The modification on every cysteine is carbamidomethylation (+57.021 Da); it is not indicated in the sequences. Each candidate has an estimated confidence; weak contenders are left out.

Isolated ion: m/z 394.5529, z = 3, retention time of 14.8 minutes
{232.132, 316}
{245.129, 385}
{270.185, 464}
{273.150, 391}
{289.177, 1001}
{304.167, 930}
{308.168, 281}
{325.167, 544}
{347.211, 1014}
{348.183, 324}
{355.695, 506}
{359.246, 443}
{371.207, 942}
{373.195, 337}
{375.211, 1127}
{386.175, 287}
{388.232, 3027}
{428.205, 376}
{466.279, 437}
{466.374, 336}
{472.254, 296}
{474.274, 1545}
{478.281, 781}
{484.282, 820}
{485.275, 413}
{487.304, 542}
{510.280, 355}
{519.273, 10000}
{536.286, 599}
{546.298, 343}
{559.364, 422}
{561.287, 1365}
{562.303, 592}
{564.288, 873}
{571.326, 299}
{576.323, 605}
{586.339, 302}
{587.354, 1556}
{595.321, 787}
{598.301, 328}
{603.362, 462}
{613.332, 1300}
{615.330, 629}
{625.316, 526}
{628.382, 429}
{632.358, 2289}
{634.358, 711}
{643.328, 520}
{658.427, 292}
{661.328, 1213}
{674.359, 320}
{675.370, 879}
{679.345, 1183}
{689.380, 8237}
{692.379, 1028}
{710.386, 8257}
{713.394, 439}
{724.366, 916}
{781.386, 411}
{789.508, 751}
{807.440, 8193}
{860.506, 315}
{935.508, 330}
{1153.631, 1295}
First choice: FVGAPPQ(deam)LSHK (0.98)
Monoisotopic mass: 1180.6241 Da
Mass error: +10.8 ppm
Intensity explained: 31%
Bonds covered: 7 of 10
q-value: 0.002
Peak labels:
{232.132, 316} <unknown>
{245.129, 385} <unknown>
{270.185, 464} <unknown>
{273.150, 391} <unknown>
{289.177, 1001} <unknown>
{304.167, 930} <b_3>
{308.168, 281} <unknown>
{325.167, 544} <unknown>
{347.211, 1014} <unknown>
{348.183, 324} <unknown>
{355.695, 506} <y_6^2>
{359.246, 443} <unknown>
{371.207, 942} <y_3>
{373.195, 337} <unknown>
{375.211, 1127} <unknown>
{386.175, 287} <unknown>
{388.232, 3027} <unknown>
{428.205, 376} <unknown>
{466.279, 437} <y_4-18>
{466.374, 336} <unknown>
{472.254, 296} <b_5>
{474.274, 1545} <unknown>
{478.281, 781} <unknown>
{484.282, 820} <y_4>
{485.275, 413} <unknown>
{487.304, 542} <unknown>
{510.280, 355} <unknown>
{519.273, 10000} <unknown>
{536.286, 599} <unknown>
{546.298, 343} <unknown>
{559.364, 422} <unknown>
{561.287, 1365} <unknown>
{562.303, 592} <unknown>
{564.288, 873} <unknown>
{571.326, 299} <unknown>
{576.323, 605} <unknown>
{586.339, 302} <unknown>
{587.354, 1556} <unknown>
{595.321, 787} <y_5-18>
{598.301, 328} <unknown>
{603.362, 462} <unknown>
{613.332, 1300} <y_5>
{615.330, 629} <unknown>
{625.316, 526} <unknown>
{628.382, 429} <unknown>
{632.358, 2289} <unknown>
{634.358, 711} <unknown>
{643.328, 520} <unknown>
{658.427, 292} <unknown>
{661.328, 1213} <unknown>
{674.359, 320} <unknown>
{675.370, 879} <unknown>
{679.345, 1183} <unknown>
{689.380, 8237} <unknown>
{692.379, 1028} <y_6-18>
{710.386, 8257} <y_6>
{713.394, 439} <unknown>
{724.366, 916} <unknown>
{781.386, 411} <unknown>
{789.508, 751} <unknown>
{807.440, 8193} <y_7>
{860.506, 315} <unknown>
{935.508, 330} <y_9>
{1153.631, 1295} <unknown>

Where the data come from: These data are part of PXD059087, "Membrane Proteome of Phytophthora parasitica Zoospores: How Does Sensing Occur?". organism=Phytophthora nicotianae. The sample: material: zoospore flagella membrane fraction; time: zoospore stage; medium: V8 liquid medium, then 2% water agar for 7 days, zoospores released in water; extract: membrane-enriched (Mem-PER), SDS-PAGE gel band in-gel tryptic digest. The protein sample was treated with trypsin for digestion. Which instrument? timsTOF Pro.